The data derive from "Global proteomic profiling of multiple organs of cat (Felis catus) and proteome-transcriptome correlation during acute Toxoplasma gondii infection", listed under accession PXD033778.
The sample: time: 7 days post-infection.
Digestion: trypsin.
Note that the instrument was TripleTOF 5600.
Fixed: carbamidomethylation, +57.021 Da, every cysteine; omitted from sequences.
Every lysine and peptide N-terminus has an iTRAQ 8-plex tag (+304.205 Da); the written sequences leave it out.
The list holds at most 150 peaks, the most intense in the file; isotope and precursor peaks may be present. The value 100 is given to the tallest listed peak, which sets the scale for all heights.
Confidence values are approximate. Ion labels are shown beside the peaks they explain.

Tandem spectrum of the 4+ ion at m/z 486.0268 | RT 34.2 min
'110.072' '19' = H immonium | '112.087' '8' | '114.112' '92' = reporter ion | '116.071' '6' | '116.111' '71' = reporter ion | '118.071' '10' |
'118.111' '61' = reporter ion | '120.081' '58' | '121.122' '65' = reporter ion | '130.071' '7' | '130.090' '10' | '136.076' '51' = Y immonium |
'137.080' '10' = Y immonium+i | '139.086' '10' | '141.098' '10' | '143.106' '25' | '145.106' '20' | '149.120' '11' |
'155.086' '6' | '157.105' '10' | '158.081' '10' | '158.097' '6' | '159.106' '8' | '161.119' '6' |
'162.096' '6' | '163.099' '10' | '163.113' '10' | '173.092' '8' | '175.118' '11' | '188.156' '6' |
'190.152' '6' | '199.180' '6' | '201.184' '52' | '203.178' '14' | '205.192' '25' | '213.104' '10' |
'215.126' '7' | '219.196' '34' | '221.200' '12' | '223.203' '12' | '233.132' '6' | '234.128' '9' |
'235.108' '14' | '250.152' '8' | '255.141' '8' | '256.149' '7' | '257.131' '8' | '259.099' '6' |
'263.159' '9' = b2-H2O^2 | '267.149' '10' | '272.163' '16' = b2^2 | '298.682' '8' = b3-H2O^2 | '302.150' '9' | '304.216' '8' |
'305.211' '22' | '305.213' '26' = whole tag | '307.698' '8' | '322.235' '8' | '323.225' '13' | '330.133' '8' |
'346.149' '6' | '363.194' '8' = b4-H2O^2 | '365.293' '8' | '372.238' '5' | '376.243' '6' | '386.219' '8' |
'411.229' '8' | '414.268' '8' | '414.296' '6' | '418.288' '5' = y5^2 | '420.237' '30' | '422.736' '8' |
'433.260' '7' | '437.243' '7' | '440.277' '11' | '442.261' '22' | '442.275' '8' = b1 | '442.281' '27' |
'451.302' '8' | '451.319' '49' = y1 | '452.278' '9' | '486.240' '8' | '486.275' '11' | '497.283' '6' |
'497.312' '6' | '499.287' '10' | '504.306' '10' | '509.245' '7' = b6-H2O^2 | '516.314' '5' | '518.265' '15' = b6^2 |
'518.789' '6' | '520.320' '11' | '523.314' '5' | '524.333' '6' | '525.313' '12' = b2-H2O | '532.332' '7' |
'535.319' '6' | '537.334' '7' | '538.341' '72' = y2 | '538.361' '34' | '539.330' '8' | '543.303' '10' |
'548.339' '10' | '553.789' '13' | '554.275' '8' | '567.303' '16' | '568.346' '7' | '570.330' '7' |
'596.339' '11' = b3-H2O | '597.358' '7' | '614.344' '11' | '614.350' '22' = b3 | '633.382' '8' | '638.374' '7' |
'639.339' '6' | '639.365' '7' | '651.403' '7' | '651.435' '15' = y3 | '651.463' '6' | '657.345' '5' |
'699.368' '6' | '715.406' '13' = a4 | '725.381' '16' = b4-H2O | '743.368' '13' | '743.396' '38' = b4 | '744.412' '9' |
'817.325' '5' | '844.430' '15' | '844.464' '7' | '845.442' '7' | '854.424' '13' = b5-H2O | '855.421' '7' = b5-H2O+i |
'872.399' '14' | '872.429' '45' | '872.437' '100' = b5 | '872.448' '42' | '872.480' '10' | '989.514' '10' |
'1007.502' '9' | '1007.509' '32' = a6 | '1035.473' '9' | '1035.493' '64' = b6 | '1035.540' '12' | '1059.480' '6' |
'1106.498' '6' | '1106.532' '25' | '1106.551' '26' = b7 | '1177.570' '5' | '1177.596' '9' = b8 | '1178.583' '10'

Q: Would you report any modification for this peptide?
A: No, none.

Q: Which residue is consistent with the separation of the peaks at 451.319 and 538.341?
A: Here the gap is 87.022, a match for serine (S) with its residue mass of 87.032.

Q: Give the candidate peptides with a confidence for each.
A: HTAEEYAALLSK
Match probability: 99%